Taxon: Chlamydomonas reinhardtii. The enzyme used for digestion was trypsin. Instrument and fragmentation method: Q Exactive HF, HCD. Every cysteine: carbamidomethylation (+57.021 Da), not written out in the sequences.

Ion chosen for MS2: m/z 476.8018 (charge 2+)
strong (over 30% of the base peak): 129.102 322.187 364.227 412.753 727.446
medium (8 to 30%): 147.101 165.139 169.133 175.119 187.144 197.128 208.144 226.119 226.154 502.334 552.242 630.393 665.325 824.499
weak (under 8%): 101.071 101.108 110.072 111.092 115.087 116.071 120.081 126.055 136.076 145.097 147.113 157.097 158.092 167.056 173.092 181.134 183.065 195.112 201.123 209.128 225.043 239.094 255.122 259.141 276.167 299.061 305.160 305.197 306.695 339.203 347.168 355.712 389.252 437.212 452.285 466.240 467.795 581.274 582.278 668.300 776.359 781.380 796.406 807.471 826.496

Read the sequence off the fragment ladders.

Precursor: m/z 476.8018; charge: 2+; neutral mass: 951.589 Da.

y ions: C-terminus first, starting mass water plus a proton (19.018):
y1 175.119: +156.101 = R
y2 276.167: +101.048 = T
y3 389.252: +113.085 = L/I
y4 502.334: +113.082 = L/I
y5 630.393: +128.059 = Q
y6 727.446: +97.053 = P
y7 824.499: +97.053 = P
Delta mass, final y ion to intact peptide (MH+): 128.10 = K

Match: KPPQIITR, calculated mass 951.587 Da. Caveat: nothing in these steps tells L from I.

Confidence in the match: very high, 99%
Annotated peaks: y1 = 175.119; y2 = 276.167; y3 = 389.252; y4 = 502.334; y5 = 630.393; y6 = 727.446; y6++ = 364.227; y7 = 824.499; y7++ = 412.753; b2 = 226.154; y1-NH3 = 158.092; y2-NH3 = 259.141; y5-H2O++ = 306.695; y6-NH3++ = 355.712; y7-NH3 = 807.471; b2-H2O = 208.144; b2-NH3 = 209.128; b3-H2O = 305.197; a1 = 101.108; prec-H2O++ = 467.795; internal PP = 195.112; internal PQ = 226.119; internal PQI = 339.203; internal PQII = 452.285; Q immonium = 101.071